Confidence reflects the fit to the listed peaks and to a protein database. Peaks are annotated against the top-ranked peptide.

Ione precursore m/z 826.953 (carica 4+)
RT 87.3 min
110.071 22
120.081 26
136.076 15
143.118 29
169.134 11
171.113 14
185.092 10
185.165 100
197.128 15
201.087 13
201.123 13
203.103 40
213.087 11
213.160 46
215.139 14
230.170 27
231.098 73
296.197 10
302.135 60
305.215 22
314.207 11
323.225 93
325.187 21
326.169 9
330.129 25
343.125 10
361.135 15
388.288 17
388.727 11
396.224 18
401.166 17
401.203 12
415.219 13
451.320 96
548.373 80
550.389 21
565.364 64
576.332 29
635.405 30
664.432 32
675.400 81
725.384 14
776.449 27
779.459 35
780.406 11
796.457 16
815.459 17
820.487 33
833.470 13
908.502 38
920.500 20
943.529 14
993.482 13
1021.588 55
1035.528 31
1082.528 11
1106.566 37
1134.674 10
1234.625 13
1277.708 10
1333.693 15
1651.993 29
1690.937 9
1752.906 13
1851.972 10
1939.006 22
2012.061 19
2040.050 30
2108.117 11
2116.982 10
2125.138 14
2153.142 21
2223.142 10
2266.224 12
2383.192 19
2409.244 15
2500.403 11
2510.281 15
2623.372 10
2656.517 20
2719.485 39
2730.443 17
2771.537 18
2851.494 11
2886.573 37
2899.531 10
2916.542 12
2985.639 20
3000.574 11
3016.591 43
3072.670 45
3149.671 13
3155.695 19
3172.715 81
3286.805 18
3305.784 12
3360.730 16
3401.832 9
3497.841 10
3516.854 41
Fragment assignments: 451.32 (y1 +K[TMTpro]), 548.37 (y2 +P), 635.41 (y3 +S), 820.49 (y5 +GQ), 1277.71 (y9), 576.33 (b3 +[TMTpro]-GDV), 675.40 (b4 +V), 776.45 (b5 +T), 833.47 (b6 +G), 920.50 (b7 +S), 1035.53 (b8 +D), 1106.57 (b9 +A), 1234.63 (b10 +Q), 1333.69 (b11 +V), 815.46 (b6-H2O), 296.20 (internal-VPV), 325.19 (internal-PVQ), 361.14 (internal-TGSD), 396.22 (internal-PVQA), 401.20 (internal-ALTD), 415.22 (internal-DVVT), 305.22 (whole tag)
Peptide: [TMTpro]-GDVVTGSDAQVSVPVQALTDLQGQSPK[TMTpro]
Est. probability: 99%
Competing matches: none in contention
Source protein: TBC1 domain family member 5 (Tbc1d5, A0A0G2K712)
Residues: 546-572
Neutral mass: 3303.783 Da

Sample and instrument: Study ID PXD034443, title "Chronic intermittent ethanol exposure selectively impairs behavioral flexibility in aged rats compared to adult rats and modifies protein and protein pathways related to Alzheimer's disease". In terms of species, the sample is from Rattus norvegicus. Recorded for this sample: material: hippocampus; time: young adult (8 weeks old at start); tmt mix: ethanol gavage and water gavage rats; fraction: 23. enzyme=trypsin. Run on Q Exactive HF.